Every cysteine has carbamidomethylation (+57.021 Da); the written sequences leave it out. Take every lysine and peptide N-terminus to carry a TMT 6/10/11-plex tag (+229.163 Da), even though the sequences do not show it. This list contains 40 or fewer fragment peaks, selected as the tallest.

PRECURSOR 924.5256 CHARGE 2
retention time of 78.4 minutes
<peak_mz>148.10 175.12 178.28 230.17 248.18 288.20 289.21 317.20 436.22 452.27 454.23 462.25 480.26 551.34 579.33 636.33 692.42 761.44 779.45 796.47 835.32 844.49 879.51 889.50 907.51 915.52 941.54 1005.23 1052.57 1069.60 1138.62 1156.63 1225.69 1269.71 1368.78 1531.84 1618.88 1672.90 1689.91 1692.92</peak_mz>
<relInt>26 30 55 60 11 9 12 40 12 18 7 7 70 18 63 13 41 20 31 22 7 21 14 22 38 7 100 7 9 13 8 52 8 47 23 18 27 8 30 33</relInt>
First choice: SYVLSQPPSATVTLR
Chance of being right: 0.99
PTMs: only the fixed ones; Calculated mass: 1847.0356 Da; Intensity explained: 75%; Backbone bonds with an ion: 9 of 14; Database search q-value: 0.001; Precursor neutral mass: 1847.037 Da; Order not fixed by the main ion series: P8-T13
Peak identities:
941.54 y9+
480.26 b2+
579.33 b3+
230.17 cleaved tag
1156.63 y11+
1269.71 y12+
692.42 b4+
317.20 b1+
907.51 b6+
779.45 b5+
175.12 y1+
1368.78 y13+
889.50 b6-H2O+
844.49 y8+
761.44 b5-H2O+
452.27 a2+
551.34 a3+
1531.84 y14+
879.51 a6+
1069.60 y10+
289.21 a1+
1052.57 y10-NH3+
288.20 y2+
1138.62 y11-H2O+
462.25 b2-H2O+
915.52 precursor-H2O++
454.23 internal-PPSAT

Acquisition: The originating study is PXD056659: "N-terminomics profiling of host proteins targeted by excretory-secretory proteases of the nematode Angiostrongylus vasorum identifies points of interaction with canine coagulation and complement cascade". Species listed for the study: Canis lupus familiaris and Angiostrongylus vasorum. Experimental condition: material: plasma (citrate); health: healthy; tmt channels: Angiostrongylus vasorum ESP-treated and PBS control, 5 dogs each; extract: post-polymer N-terminal peptides (TAILS). Proteolysis was carried out with trypsin. The mass spectrometer used was Orbitrap Fusion Lumos, with HCD as the fragmentation method.